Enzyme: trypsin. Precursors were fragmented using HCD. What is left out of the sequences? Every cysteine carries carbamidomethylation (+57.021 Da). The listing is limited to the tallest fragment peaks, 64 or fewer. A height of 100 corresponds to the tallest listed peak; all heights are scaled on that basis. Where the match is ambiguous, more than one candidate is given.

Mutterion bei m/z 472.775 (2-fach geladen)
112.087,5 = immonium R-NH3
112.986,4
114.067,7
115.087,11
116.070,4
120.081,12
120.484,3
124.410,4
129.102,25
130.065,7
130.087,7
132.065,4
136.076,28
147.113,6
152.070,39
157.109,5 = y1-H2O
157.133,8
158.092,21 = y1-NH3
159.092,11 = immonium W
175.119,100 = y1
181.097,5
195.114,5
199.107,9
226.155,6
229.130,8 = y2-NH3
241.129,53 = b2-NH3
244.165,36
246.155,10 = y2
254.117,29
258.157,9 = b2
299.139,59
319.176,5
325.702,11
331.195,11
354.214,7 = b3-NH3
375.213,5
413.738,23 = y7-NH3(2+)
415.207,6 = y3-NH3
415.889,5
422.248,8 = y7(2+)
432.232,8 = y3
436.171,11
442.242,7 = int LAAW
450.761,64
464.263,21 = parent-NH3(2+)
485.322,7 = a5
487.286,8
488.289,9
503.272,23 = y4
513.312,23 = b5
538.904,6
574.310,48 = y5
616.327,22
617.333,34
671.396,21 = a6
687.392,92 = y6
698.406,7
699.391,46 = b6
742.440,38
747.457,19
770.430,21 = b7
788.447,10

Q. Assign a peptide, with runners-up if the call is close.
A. TRLAAWAR, 99%

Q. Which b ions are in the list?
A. b2, b5, b6 and b7.